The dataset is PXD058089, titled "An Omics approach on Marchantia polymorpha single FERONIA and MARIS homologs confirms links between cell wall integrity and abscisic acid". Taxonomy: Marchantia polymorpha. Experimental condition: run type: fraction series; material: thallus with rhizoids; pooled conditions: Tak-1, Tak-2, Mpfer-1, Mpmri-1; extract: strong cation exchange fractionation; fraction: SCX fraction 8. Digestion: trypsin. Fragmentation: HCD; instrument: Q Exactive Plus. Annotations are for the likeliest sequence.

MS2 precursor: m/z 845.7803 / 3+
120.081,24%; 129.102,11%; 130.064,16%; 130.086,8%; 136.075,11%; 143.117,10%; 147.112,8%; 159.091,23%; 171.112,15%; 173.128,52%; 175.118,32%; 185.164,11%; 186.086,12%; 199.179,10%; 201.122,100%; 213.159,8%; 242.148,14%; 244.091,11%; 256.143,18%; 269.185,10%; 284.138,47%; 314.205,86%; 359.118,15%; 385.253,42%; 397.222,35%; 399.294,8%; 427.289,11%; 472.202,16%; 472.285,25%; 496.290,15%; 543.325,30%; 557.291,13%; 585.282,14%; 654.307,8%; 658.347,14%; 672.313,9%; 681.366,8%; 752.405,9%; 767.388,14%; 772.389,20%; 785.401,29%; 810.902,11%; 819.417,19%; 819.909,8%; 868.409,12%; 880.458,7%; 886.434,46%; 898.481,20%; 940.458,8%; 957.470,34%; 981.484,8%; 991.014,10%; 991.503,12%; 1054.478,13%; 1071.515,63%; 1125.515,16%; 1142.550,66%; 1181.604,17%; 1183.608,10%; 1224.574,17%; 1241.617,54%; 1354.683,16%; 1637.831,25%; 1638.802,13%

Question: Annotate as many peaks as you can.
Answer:
| m/z | ion |
|---|---|
| 143.117 | int. VA-CO |
| 159.091 | W immonium |
| 171.112 | int. VA |
| 173.128 | a2 |
| 175.118 | y1 |
| 185.164 | int. IV-CO |
| 186.086 | int. AN |
| 201.122 | b2 |
| 213.159 | int. IV |
| 242.148 | int. GAL |
| 244.091 | int. DGA |
| 256.143 | int. PW-CO |
| 284.138 | int. PW |
| 314.205 | b3 |
| 359.118 | int. DDGA |
| 385.253 | y3 |
| 397.222 | int. LPW |
| 399.294 | a4 |
| 427.289 | b4 |
| 472.285 | y4 |
| 496.290 | int. PWIV |
| 543.325 | y5 |
| 658.347 | y6 |
| 681.366 | int. PWIVAN |
| 767.388 | b8-H2O |
| 772.389 | y7 |
| 785.401 | b8 |
| 810.902 | y15-NH3++ |
| 819.417 | y15++ |
| 886.434 | y8 |
| 898.481 | b9 |
| 957.470 | y9 |
| 1054.478 | y10-NH3 |
| 1071.515 | y10 |
| 1125.515 | y11-NH3 |
| 1142.550 | y11 |
| 1181.604 | b11 |
| 1241.617 | y12 |
| 1637.831 | y15 |

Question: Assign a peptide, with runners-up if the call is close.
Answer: SLLIDDGALPWIVANANNDASPIR 99%

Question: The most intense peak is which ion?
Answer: The peak at m/z 201.122 is b2: the first 2 residues (SL), charge 1+.